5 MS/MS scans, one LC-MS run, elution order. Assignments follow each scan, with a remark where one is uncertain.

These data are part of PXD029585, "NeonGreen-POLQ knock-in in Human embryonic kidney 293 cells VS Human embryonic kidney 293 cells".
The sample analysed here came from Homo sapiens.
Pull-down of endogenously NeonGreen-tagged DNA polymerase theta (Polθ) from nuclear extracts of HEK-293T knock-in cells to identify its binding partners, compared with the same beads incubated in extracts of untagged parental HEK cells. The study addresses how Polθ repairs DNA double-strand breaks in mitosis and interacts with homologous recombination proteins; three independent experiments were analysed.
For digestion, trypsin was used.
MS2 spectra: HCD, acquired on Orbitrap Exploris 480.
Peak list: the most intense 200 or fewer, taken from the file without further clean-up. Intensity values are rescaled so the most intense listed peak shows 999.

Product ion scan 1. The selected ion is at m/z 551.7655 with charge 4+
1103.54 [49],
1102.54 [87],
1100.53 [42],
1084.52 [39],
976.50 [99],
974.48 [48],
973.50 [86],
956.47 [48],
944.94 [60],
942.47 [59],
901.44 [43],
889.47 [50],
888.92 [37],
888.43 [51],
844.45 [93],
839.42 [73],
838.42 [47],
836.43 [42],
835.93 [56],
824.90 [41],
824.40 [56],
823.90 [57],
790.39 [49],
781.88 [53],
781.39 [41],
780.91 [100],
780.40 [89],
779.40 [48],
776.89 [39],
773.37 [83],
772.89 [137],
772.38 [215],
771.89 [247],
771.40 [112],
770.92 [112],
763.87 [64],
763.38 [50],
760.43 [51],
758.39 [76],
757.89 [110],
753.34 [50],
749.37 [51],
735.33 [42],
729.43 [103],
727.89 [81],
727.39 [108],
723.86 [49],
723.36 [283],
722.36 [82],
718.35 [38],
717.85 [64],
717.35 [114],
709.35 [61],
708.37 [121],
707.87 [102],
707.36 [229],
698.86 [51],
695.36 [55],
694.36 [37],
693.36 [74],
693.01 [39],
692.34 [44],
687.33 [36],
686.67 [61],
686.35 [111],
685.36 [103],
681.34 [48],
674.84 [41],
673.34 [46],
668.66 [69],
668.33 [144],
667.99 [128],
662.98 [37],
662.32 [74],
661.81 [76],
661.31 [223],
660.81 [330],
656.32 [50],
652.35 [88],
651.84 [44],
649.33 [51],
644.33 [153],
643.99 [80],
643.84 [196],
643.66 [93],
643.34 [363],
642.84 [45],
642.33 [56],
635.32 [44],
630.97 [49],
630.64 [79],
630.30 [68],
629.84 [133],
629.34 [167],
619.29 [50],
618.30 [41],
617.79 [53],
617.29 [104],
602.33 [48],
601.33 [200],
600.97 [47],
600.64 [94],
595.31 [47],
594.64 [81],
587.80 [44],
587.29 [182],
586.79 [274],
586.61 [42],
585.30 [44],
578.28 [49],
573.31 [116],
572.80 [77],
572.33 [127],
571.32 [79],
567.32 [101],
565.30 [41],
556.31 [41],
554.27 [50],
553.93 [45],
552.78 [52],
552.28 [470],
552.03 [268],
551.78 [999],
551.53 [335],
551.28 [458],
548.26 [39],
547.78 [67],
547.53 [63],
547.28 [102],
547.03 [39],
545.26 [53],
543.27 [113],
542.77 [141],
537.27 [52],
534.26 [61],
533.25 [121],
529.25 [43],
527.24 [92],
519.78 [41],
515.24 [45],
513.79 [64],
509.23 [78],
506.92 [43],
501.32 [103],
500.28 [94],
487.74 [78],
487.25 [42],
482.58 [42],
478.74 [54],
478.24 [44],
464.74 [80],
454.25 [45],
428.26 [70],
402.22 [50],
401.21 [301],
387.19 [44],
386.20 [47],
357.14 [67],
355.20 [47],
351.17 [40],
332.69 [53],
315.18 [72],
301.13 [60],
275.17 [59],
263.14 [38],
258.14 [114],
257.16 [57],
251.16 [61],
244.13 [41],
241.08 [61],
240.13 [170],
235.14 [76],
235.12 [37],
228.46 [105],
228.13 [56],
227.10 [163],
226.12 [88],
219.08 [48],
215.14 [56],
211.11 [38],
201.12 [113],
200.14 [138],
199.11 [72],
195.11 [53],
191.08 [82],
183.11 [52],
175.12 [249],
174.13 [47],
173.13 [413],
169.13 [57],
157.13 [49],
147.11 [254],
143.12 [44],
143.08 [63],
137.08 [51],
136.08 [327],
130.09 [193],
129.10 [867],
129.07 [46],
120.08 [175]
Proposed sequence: EKDATPE(me)VSMEEDKTVPER, likely
Peaks accounted for: 660.81 y11++ | 401.21 y3 | 175.12 y1 | 661.31 y11++ isotope | 601.33 y5 | 240.13 b2-H2O | 542.77 y9-H2O++ | 258.14 b2 | 543.27 y9-H2O++ isotope | 617.29 y10++ | 729.43 y6 | 500.28 y4 | 844.45 y7 | 527.24 b5-H2O | 1102.54 y9 | 973.50 y8 | 661.81 y11++ 2nd isotope | 478.74 y8-NH3++ | 781.88 y13++ | 617.79 y10++ isotope | 545.26 b5 | 402.22 y3 isotope | 554.27 y14+++ isotope | 1103.54 y9 isotope | 956.47 y8-NH3 | 602.33 y5 isotope | 553.93 y14+++ | 478.24 y8-H2O++ | 692.34 y18+++ | 487.25 y8++ | 618.30 y10++ 2nd isotope

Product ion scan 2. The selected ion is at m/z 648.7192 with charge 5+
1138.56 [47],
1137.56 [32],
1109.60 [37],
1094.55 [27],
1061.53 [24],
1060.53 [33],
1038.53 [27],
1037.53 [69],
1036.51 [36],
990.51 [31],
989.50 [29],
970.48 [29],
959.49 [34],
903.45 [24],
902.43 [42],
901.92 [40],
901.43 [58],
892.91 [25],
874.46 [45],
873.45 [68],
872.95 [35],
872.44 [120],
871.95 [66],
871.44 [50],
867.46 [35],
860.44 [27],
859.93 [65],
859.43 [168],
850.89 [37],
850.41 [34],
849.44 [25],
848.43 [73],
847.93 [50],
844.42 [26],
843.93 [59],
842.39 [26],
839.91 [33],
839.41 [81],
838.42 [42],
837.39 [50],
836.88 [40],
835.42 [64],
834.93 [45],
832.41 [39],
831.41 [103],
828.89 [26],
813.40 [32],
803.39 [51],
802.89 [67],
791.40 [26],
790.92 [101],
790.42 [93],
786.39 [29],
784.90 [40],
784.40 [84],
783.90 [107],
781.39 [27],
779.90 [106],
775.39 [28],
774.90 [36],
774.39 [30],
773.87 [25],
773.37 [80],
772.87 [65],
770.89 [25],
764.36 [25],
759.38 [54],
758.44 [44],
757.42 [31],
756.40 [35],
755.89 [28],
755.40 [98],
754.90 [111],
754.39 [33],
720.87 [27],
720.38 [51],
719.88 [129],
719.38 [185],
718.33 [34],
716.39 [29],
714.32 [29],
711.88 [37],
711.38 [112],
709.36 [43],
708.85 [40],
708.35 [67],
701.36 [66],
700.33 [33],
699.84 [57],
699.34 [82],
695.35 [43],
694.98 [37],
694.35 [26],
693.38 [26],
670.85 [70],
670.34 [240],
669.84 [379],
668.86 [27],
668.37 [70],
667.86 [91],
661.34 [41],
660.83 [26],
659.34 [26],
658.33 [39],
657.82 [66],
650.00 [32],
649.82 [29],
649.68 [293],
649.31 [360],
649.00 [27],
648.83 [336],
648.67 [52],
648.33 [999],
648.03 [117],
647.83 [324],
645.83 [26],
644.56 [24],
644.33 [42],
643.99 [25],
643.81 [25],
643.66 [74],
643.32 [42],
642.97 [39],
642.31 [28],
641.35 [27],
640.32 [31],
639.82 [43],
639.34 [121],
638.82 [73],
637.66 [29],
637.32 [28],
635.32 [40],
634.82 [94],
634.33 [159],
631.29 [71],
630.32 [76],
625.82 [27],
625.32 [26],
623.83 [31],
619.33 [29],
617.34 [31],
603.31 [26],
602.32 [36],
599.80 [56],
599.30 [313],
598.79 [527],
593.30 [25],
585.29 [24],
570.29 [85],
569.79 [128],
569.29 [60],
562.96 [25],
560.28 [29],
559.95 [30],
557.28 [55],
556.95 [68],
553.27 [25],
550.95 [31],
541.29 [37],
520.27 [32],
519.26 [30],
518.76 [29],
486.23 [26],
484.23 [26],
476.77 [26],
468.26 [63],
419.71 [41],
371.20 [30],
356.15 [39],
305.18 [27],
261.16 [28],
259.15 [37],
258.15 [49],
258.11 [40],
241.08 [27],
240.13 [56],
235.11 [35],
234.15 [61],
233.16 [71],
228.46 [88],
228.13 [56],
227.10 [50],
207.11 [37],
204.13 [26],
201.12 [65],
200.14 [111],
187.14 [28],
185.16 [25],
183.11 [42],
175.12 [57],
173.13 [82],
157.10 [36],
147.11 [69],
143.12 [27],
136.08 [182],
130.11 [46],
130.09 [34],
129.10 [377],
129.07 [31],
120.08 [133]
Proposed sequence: KQVCGDSIKPEETEQEVAADETRNLPHSK via the M+1 peak, near certain
Backbone bonds with an ion: 18 of 28
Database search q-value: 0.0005
Protein: Target of EGR1 protein 1 (TOE1, Q96GM8)
Peaks accounted for: 669.84 y12++ | 129.10 y1-H2O | 670.34 y12++ isotope | 719.38 y13++ | 634.33 y11++ | 120.08 b2-H2O++ | 719.88 y13++ isotope | 783.90 y14++ | 831.41 b8 | 784.40 y14++ isotope | 699.34 b13-H2O++ | 839.41 y15-NH3++ | 773.37 b14++ isotope | 848.43 y15++ isotope | 631.29 b6 | 670.85 y12++ 2nd isotope | 147.11 y1 | 708.35 b13++ | 657.82 b12++ | 772.87 b14++ | 468.26 y4 | 234.15 y2 | 901.43 b16++ | 699.84 b13-H2O++ isotope | 240.13 b2-NH3 | 720.38 y13++ 2nd isotope | 847.93 y15++ | 130.11 y1-H2O isotope | 661.34 y12-NH3++ | 258.11 int. AAD | 708.85 b13++ isotope | 784.90 y14++ 2nd isotope | 832.41 b8 isotope | 356.15 int. PEE | 541.29 y9++ | 774.90 y14-H2O++ | 718.33 b7 | 959.49 b9 | 130.09 y1-NH3 | 839.91 y15-NH3++ isotope | 520.27 b10-NH3++ | 813.40 b8-H2O | 371.20 y3 | 642.31 y17+++ | 625.82 y11-NH3++ | 476.77 y8++ | 625.32 y11-H2O++ | 660.83 y12-H2O++ | 593.30 b11++ | 892.91 b16-NH3++ | 764.36 b14-NH3++ | 773.87 b14++ 2nd isotope | 903.45 y16-H2O++

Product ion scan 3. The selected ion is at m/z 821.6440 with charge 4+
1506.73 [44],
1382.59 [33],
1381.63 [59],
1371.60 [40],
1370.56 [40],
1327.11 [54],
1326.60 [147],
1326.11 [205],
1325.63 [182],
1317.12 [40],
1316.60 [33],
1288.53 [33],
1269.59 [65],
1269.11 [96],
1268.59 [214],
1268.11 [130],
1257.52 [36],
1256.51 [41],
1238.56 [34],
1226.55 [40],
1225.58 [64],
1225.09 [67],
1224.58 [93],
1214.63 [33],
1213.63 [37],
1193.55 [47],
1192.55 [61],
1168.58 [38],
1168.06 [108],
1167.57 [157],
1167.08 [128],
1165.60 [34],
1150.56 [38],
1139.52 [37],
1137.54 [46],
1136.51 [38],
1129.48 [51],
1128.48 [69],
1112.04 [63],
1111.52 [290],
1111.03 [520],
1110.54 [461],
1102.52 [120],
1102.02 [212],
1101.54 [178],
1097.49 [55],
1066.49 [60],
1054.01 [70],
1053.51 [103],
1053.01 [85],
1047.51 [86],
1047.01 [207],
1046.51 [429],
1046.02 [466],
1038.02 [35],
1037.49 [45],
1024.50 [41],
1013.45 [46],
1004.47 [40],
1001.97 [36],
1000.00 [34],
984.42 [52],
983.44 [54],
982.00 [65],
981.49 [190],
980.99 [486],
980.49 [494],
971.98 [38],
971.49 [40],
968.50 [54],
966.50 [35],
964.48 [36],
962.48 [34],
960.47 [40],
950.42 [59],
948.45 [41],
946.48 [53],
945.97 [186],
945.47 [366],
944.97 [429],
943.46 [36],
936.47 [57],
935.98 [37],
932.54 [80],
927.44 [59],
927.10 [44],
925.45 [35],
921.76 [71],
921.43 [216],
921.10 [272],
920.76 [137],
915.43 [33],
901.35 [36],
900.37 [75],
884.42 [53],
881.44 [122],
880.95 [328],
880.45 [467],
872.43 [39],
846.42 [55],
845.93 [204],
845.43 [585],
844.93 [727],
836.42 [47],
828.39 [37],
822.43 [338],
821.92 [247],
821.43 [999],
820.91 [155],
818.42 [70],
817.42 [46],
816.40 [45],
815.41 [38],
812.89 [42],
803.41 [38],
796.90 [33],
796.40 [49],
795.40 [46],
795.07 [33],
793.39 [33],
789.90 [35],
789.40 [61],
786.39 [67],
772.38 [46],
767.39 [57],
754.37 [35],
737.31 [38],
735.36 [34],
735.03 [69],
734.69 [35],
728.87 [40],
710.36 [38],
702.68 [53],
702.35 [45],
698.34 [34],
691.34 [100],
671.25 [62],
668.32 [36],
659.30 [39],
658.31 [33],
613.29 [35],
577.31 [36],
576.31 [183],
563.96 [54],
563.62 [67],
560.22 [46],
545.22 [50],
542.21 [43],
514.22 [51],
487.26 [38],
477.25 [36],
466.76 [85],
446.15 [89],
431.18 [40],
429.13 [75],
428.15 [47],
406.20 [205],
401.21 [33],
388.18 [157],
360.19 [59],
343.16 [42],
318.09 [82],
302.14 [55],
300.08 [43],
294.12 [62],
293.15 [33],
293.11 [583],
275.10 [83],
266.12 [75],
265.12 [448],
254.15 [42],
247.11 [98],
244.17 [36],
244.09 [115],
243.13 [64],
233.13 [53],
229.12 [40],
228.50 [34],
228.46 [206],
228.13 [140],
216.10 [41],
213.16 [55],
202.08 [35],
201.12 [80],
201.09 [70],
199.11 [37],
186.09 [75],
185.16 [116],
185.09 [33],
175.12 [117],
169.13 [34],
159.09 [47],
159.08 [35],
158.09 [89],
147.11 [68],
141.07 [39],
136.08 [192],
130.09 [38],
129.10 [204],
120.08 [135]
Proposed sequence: EYIVQDSDIEMAEAPSSVRDDLKDVSSQR via the M+1 peak, near certain
Backbone bonds with an ion: 18 of 28
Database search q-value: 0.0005
Protein: Zinc finger and SCAN domain-containing protein 5A (ZSCAN5A, Q9BUG6)
Peaks accounted for: 844.93 y15++ | 845.43 y15++ isotope | 293.11 b2 | 1111.03 y20++ isotope | 980.49 y18++ | 980.99 y18++ isotope | 880.45 y16++ | 1046.02 y19++ | 1110.54 y20++ | 265.12 a2 | 1046.51 y19++ isotope | 944.97 y17++ | 945.47 y17++ isotope | 880.95 y16++ isotope | 1111.52 y20++ 2nd isotope | 1102.02 y20-NH3++ | 1047.01 y19++ 2nd isotope | 406.20 b3 | 845.93 y15++ 2nd isotope | 136.08 imm. Y | 981.49 y18++ 2nd isotope | 945.97 y17++ 2nd isotope | 576.31 y5 | 1325.63 y24++ | 1101.54 y20-H2O++ | 388.18 b3-H2O | 228.13 int. VQ | 1268.11 y23++ | 1167.08 y21++ | 1102.52 y20-NH3++ isotope | 175.12 y1 | 185.16 int. IV-CO | 244.09 int. QD | 691.34 y6 | 1224.58 y22++ | 158.09 y1-NH3 | 1047.51 y19++ 3rd isotope | 466.76 y8++ | 275.10 b2-H2O | 318.09 int. DSD | 201.12 int. DI-CO | 266.12 a2 isotope | 201.09 int. AE | 1225.09 y22++ isotope | 563.62 y15+++ | 243.13 int. IE | 294.12 b2 isotope | 1192.55 b10 | 950.42 b8 | 936.47 y17-NH3++ | 213.16 int. IV | 302.14 int. DVS | 563.96 y15+++ isotope | 946.48 y17++ 3rd isotope | 796.40 y14++ | 1193.55 b10 isotope | 836.42 y15-NH3++ | 1037.49 y19-NH3++ | 300.08 int. DSD-H2O | 343.16 int. VQD | 216.10 int. SQ | 1317.12 y24-NH3++ | 229.12 int. DI | 971.49 y18-H2O++ | 431.18 int. DSDI | 487.26 b4-H2O | 935.98 y17-H2O++ | 577.31 y5 isotope | 477.25 y4 | 185.09 int. PS | 1316.60 y24-H2O++ | 401.21 y7-H2O++ | 796.90 y14++ isotope

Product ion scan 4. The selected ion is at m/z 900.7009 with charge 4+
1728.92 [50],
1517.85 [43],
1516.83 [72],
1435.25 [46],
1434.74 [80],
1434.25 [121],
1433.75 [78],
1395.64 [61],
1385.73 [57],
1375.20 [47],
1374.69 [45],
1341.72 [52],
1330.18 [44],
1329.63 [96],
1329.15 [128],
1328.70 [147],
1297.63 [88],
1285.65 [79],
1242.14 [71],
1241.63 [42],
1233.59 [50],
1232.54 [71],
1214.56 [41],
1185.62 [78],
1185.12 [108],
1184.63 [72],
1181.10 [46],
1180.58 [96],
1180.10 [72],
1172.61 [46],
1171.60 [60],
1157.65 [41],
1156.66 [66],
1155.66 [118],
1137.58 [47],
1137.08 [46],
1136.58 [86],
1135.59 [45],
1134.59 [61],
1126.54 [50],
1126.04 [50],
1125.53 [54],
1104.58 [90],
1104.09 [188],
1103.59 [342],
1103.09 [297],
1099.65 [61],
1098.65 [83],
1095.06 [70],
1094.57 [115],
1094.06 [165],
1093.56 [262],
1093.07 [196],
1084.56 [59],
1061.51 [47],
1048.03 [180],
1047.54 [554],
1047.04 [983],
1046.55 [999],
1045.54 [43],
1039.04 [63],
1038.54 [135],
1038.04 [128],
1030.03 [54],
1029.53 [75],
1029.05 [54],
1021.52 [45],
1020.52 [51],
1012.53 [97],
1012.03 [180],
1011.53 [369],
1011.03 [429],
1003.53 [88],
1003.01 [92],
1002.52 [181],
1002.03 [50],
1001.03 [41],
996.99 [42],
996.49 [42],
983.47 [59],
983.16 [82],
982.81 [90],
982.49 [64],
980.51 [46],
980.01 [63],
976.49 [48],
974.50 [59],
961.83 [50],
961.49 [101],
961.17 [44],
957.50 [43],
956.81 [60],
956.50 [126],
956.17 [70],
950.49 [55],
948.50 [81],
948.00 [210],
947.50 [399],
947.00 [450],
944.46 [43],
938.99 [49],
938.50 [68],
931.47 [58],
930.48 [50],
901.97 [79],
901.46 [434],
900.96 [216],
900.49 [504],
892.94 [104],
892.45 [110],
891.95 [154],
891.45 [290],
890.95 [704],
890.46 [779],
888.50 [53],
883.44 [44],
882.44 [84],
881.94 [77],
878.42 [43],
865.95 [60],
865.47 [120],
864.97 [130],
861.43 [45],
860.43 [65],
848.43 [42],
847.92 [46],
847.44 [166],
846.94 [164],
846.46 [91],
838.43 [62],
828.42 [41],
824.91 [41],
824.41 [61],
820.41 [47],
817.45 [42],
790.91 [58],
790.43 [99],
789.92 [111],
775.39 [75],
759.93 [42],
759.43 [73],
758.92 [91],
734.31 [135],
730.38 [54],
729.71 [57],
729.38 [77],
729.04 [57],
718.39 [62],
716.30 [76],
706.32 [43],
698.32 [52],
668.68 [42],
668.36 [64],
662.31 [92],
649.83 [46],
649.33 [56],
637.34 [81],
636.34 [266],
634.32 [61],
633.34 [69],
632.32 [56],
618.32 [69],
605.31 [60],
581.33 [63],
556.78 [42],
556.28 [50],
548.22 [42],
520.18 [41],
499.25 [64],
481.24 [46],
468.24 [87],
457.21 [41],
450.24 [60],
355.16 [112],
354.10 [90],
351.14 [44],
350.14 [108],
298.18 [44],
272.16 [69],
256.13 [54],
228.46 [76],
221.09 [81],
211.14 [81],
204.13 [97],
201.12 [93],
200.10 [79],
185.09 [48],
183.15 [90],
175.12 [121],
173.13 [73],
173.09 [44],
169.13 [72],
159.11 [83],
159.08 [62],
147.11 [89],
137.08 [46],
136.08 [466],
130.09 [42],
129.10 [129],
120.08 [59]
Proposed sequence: SVS(ph)PSPVPLSSNYIAQISNGQQLMSQPQLHRR, likely; else S(ph)VSPSPVPLSSNYIAQISNGQQLMSQPQLHRR, long shot; else SVSPS(ph)PVPLSSNYIAQISNGQQLMSQPQLHRR, long shot
The peaks do not settle the modification site.
Protein: Kinesin-like protein KIF23 (KIF23, Q02241)
Peaks accounted for (best match): 1046.55 y18++ | 1047.04 y18++ isotope | 890.46 y15++ | 890.95 y15++ isotope | 1047.54 y18++ 2nd isotope | 136.08 imm. Y | 947.00 y16++ | 1011.03 y17++ | 947.50 y16++ isotope | 1011.53 y17++ isotope | 1103.59 y19++ isotope | 1103.09 y19++ | 891.45 y15++ 2nd isotope | 636.34 b7-H3PO4 | 948.00 y16++ 2nd isotope | 1104.09 y19++ 2nd isotope | 1002.52 y17-NH3++ | 1012.03 y17++ 2nd isotope | 847.44 y14++ isotope | 846.94 y14++ | 891.95 y15++ 3rd isotope | 1328.70 y23++ | 734.31 b7 | 1038.54 y18-NH3++ isotope | 1038.04 y18-NH3++ | 1434.25 y25++ isotope | 175.12 y1 | 789.92 y13++ | 1185.12 y20++ isotope | 1012.53 y17++ 3rd isotope | 201.12 int. LS | 1003.01 y17-NH3++ isotope | 846.46 b9-H3PO4 | 354.10 b3 | 183.15 int. PL-CO | 1297.63 b13-H3PO4 | 882.44 y15-NH3++ isotope | 159.11 a2 | 637.34 b7-H3PO4 isotope | 211.14 int. PL | 948.50 y16++ 3rd isotope | 1434.74 y25++ 2nd isotope | 200.10 int. AQ | 1185.62 y20++ 2nd isotope | 1433.75 y25++ | 881.94 y15-NH3++ | 716.30 b7-H2O | 173.13 int. LS-CO | 1184.63 y20++ | 1242.14 y21++ isotope | 1232.54 b12 | 956.17 y25+++ | 633.34 y10++ | 938.50 y16-NH3++ | 499.25 int. PLSSN | 1039.04 y18-NH3++ 2nd isotope | 838.43 y14-NH3++ | 1134.59 b12-H3PO4 | 1395.64 b13 | 1171.60 y31+++ | 256.13 b3-H3PO4 | 1020.52 b11-H3PO4 | 1002.03 y17-H2O++ | 185.09 int. PS | 137.08 imm. Y isotope | 1135.59 b12-H3PO4 isotope | 1021.52 b11-H3PO4 isotope | 298.18 int. PLS | 944.46 b9 | 1241.63 y21++ | 520.18 b5-H2O | 1214.56 b12-H2O

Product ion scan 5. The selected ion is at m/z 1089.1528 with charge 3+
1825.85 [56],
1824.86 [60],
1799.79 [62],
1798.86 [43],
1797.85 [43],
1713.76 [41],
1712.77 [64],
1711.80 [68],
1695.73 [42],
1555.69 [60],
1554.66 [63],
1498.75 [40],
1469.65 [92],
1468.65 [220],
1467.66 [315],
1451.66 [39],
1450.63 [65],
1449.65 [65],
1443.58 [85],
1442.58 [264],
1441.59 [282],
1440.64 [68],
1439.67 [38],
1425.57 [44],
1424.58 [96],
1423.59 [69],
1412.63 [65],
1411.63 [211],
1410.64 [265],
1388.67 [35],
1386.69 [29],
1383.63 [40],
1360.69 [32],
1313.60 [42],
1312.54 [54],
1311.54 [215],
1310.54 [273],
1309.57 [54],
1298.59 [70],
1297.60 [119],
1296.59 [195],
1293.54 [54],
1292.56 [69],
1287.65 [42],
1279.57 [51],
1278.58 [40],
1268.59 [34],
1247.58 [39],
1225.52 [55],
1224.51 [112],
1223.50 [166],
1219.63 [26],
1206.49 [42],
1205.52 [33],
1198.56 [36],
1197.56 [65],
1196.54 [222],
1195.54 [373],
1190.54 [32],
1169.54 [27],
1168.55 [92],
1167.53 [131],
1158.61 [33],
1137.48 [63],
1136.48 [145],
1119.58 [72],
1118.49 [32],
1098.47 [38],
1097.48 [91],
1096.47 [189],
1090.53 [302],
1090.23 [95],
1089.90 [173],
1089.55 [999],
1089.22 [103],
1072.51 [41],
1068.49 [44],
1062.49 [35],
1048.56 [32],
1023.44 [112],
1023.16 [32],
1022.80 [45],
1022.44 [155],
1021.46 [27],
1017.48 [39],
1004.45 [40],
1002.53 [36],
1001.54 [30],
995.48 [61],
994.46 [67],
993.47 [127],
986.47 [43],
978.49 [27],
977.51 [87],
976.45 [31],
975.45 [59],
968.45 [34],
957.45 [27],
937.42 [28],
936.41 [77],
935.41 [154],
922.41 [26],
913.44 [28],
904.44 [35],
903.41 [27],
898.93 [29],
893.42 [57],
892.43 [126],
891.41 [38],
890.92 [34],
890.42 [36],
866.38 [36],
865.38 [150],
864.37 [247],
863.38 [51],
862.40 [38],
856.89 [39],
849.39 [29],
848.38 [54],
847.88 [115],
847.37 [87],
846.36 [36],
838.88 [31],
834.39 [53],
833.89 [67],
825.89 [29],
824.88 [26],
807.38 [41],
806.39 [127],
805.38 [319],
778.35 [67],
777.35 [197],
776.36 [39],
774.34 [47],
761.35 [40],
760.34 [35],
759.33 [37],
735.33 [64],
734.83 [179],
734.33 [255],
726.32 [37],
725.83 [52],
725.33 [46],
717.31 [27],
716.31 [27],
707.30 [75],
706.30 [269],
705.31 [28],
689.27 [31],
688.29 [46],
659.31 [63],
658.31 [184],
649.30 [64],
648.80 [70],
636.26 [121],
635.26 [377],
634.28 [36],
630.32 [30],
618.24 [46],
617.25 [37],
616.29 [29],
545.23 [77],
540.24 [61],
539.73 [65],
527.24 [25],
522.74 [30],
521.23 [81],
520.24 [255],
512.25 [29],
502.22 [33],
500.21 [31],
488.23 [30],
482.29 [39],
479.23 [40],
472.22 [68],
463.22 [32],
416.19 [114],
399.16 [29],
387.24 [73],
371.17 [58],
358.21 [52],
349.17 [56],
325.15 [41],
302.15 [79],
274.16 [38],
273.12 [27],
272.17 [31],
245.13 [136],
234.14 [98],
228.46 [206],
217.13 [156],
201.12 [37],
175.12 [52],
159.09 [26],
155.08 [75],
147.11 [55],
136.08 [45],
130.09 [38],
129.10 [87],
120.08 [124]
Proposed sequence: RGSDELFSTCVTNGPFIMSSNSASAAN(deam)GNDSK, very likely
Error: +2.0 ppm
Backbone bonds with an ion: 27 of 31
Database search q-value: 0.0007
Protein: Polypyrimidine tract-binding protein 1 (PTBP1, P26599)
Peaks accounted for: 635.26 y6 | 1195.54 b11 | 805.38 b7 | 1467.66 b14 | 1441.59 y15 | 1310.54 y14 | 706.30 y7 | 1410.64 b13 | 1442.58 y15 isotope | 520.24 y5 | 734.33 b14++ | 864.37 y9 | 1196.54 b11 isotope | 1468.65 b14 isotope | 1311.54 y14 isotope | 1411.63 b13 isotope | 777.35 y8 | 1296.59 b12 | 1096.47 b10 | 658.31 b6 | 734.83 b14++ isotope | 1223.50 y13 | 217.13 int. PF-CO | 1022.44 y11 | 935.41 y10 | 865.38 y9 isotope | 1136.48 y12 | 245.13 int. PF | 806.39 b7 isotope | 993.47 b9 | 892.43 b8 | 120.08 imm. F | 636.26 y6 isotope | 1297.60 b12 isotope | 847.88 b16-NH3++ | 416.19 b4 | 1023.44 y11 isotope | 1224.51 y13 isotope | 234.14 y2 | 1424.58 y15-H2O isotope | 1469.65 b14 2nd isotope | 1097.48 b10 isotope | 847.37 b16-H2O++ | 129.10 y1-H2O | 1443.58 y15 2nd isotope | 302.15 int. GPF | 545.23 b5 | 936.41 y10 isotope | 707.30 y7 isotope | 155.08 int. GP | 1298.59 b12 2nd isotope | 648.80 b12++ | 1423.59 y15-H2O | 1711.80 b16 | 778.35 y8 isotope | 1197.56 b11 2nd isotope | 1412.63 b13 2nd isotope | 1450.63 b14-NH3 | 539.73 b10-H2O++ | 1449.65 b14-H2O | 735.33 b14++ 2nd isotope | 649.30 b12++ isotope | 659.31 b6 isotope | 1554.66 y16 | 1137.48 y12 isotope | 540.24 b10-H2O++ isotope | 1824.86 b17 | 975.45 b9-H2O | 1825.85 b17 isotope | 349.17 y3 | 1225.52 y13 2nd isotope | 147.11 y1 | 1312.54 y14 2nd isotope | 848.38 b16-NH3++ isotope | 358.21 int. PFI | 725.83 b14-NH3++ | 1279.57 b12-NH3 | 774.34 b15-NH3++ | 688.29 y7-H2O | 618.24 y6-NH3 | 725.33 b14-H2O++ | 1206.49 y13-NH3 | 807.38 b7 2nd isotope | 1278.58 b12-H2O | 1439.67 a14 | 130.09 y1-NH3 | 617.25 y6-H2O | 201.12 int. VT | 759.33 y8-H2O | 846.36 y9-H2O | 1198.56 b11 3rd isotope | 866.38 y9 2nd isotope | 1268.59 a12 | 463.22 y4 | 976.45 b9-H2O isotope | 689.27 y7-NH3 | 488.23 b9-H2O++ | 630.32 a6 | 399.16 b4-NH3 | 937.42 y10 2nd isotope | 273.12 b5++